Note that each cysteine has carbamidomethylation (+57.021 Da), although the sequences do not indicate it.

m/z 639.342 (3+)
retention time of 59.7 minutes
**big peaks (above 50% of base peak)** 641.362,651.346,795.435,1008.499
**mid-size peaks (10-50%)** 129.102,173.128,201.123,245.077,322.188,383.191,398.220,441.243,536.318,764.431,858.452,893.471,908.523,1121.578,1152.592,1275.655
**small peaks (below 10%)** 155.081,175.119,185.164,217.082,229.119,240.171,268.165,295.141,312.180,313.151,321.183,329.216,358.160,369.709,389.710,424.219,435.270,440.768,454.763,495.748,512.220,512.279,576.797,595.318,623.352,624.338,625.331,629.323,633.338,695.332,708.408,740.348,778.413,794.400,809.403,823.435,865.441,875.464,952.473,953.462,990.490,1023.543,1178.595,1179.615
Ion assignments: 175.119 -> y1 +R, 322.188 -> y2 +F, 435.270 -> y3 +L, 536.318 -> y4 +T, 651.346 -> y5 +D, 764.431 -> y6 +I, 893.471 -> y7 +E, 1008.499 -> y8 +D, 1121.578 -> y9 +I, 1178.595 -> y10 +G, 1275.655 -> y11 +P, 794.400 -> y14++ +PSQ, 858.452 -> y15++ +K, 201.123 -> b2 +SI, 329.216 -> b3 +K, 641.362 -> b6 +PSQ, 321.183 -> b6++, 369.709 -> b7++ +P, 795.435 -> b8 +G, 398.220 -> b8++, 908.523 -> b9 +I, 454.763 -> b9++, 1023.543 -> b10 +D, 512.279 -> b10++, 1152.592 -> b11 +E, 576.797 -> b11++, 633.338 -> b12++ +I, 875.464 -> y7-H2O, 990.490 -> y8-H2O, 495.748 -> y8-H2O++, 629.323 -> y11-H2O++, 623.352 -> b6-H2O, 624.338 -> b6-NH3, 312.180 -> b6-H2O++, 778.413 -> b8-NH3, 389.710 -> b8-NH3++, 173.128 -> a2, 155.081 -> int. PG, 217.082 -> int. DT, 229.119 -> int. ID, 245.077 -> int. DE, 268.165 -> int. PGI, 295.141 -> int. PSQ-H2O, 313.151 -> int. PSQ, 358.160 -> int. IDE, 383.191 -> int. PGID, 441.243 -> int. KPSQ
Leading candidate: SIKPSQPGIDEIDTLFR
P(correct): 99%
PTMs: none | Formula: C85H138N22O28 | Calculated monoisotopic mass: 1915.0051 Da | Bonds covered: 13 of 16 | Protein match: Pre-mRNA-splicing factor sap61 (sap61, O59706) | Specificity: one end was not made by the enzyme | Stretches of unproven order: S1-I2, P4-Q6

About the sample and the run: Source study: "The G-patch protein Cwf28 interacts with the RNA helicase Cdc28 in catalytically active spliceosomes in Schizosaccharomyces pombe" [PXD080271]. Sampled organism(s): Schizosaccharomyces pombe. Sample conditions: strain: h- cwf28-TAP::KanMX4; genotype: Cwf28 C-terminally TAP-tagged; material: tandem affinity purification eluate from cells; treatment: bait: Cwf28-TAP; medium: YE + 5S, 32 °C; extract: tandem affinity purification, tryptic digest. The enzyme used for digestion was trypsin. How were the spectra acquired? On LTQ Orbitrap Elite, using HCD.